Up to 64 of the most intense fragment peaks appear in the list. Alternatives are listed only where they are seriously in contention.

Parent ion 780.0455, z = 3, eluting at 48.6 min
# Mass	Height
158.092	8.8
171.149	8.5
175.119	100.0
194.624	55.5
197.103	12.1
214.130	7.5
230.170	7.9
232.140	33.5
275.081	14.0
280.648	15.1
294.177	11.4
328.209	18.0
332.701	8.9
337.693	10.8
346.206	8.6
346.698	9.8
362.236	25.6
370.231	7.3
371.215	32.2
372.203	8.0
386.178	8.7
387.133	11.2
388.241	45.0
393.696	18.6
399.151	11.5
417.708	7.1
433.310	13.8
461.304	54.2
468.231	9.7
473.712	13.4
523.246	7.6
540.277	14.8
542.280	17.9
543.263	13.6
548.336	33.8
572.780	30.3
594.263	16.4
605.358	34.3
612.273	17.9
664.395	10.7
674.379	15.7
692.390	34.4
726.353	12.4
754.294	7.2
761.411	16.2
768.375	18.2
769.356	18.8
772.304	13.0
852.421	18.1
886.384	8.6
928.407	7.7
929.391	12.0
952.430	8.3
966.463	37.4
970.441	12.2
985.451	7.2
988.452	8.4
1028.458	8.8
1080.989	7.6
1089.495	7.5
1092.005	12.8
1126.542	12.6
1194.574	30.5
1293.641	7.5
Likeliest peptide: (+304.21)-GVSGSC(+57.02)NIDVVC(+57.02)PEGDGRR
ID confidence: high
Runners-up: -
Modifications: a TMTpro tag on the N-terminus, carbamidomethylation on C6 and carbamidomethylation on C12
Elemental formula: C87[13C]7H157N29[15N]2O34S2
Monoisotopic mass: 2337.1126 Da
Matched intensity: 73%
Source protein: Protease 1 (P15636)
Species: Achromobacter lyticus
Precursor neutral mass: 2337.115 Da
Matched peaks:
mz,ion
175.119,y1
388.241,y3
194.624,y3²⁺
280.648,y5²⁺
393.696,y7²⁺
473.712,y8²⁺
523.246,y9²⁺
572.780,y10²⁺
362.236,b1
461.304,b2
548.336,b3
605.358,b4
692.390,b5
852.421,b6
966.463,b7
1194.574,b9
1293.641,b10
158.092,y1-NH3
370.231,y3-H2O
371.215,y3-NH3
542.280,y5-H2O
543.263,y5-NH3
768.375,y7-H2O
769.356,y7-NH3
928.407,y8-H2O
929.391,y8-NH3
1028.458,y9-NH3
1126.542,y10-H2O
674.379,b5-H2O
433.310,a2
664.395,a5
214.130,internal GR
275.081,internal C(+57.02)N
386.178,internal GDGR
387.133,internal C(+57.02)PE
399.151,internal PEGD
612.273,internal PEGDGR

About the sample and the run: The sample was prepared from Mus musculus. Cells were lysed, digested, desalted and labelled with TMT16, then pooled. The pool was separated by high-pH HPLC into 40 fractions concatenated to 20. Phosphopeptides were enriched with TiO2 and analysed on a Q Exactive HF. Recorded for this sample: run type: fraction series; material: leukemia cells from xenograft; health: CRLF2-rearranged Ph-like B-cell acute lymphoblastic leukemia; treatment: ruxolitinib in vivo; extract: TiO2 phosphopeptide enrichment; mixed channels: ruxolitinib 0, 3, 7, 28, 56 days in two xenograft models; fraction: 14. Peptides were produced with trypsin as the protease. Spectra from Q Exactive HF, fragmentation method HCD.